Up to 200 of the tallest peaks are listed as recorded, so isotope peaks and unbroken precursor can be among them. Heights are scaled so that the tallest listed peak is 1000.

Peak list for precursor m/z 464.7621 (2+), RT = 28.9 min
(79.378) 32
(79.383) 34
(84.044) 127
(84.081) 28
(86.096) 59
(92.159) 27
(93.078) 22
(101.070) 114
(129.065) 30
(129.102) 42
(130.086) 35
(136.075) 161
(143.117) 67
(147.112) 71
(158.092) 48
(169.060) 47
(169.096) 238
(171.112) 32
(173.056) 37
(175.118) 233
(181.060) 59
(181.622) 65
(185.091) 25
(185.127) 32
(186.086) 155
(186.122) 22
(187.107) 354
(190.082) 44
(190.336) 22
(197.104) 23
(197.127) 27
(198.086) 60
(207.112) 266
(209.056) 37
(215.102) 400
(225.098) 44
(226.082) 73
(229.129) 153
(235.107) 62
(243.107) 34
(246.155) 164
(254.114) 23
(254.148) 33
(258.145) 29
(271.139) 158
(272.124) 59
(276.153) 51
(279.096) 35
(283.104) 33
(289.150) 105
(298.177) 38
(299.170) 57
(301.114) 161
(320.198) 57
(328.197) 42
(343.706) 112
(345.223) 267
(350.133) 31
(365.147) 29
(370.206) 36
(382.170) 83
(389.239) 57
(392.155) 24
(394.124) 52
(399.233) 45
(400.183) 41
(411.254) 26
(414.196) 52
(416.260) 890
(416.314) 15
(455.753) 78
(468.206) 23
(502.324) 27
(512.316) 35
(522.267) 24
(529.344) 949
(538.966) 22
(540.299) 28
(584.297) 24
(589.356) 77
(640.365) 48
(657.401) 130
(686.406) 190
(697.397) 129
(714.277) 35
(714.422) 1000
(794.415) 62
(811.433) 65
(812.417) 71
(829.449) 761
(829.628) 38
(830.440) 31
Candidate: VDGQLAVAR (0.99)
Formula: C39H69N13O13; Theoretical neutral mass: 927.5138 Da; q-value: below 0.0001
Assignments:
* 175.118 = y1 +R
* 246.155 = y2 +A
* 345.223 = y3 +V
* 416.260 = y4 +A
* 529.344 = y5 +L
* 657.401 = y6 +Q
* 714.422 = y7 +G
* 829.449 = y8 +D
* 215.102 = b2 +VD
* 272.124 = b3 +G
* 400.183 = b4 +Q
* 584.297 = b6 +LA
* 158.092 = y1-NH3
* 229.129 = y2-NH3
* 328.197 = y3-NH3
* 399.233 = y4-NH3
* 512.316 = y5-NH3
* 697.397 = y7-NH3
* 811.433 = y8-H2O
* 812.417 = y8-NH3
* 254.114 = b3-H2O
* 382.170 = b4-H2O
* 187.107 = a2
* 455.753 = precursor-H2O 2+
* 143.117 = int AV-CO
* 171.112 = int AV
* 173.056 = int DG
* 185.127 = int LA
* 186.086 = int GQ
* 299.170 = int GQL
* 301.114 = int DGQ
* 370.206 = int GQLA
* 414.196 = int DGQL
* 84.044 = Imm-Q-NH3
* 86.096 = Imm-L/I
* 101.070 = Imm-Q

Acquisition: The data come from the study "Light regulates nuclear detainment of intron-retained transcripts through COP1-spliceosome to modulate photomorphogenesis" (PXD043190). The specimen is from Arabidopsis thaliana. Experimental condition: genotype: DCS1 overexpression (YFP tag); treatment: immunoprecipitation bait DCS1 (YFP tag). Proteolysis was carried out with trypsin. Tandem mass spectra were obtained on Orbitrap Fusion by means of HCD fragmentation.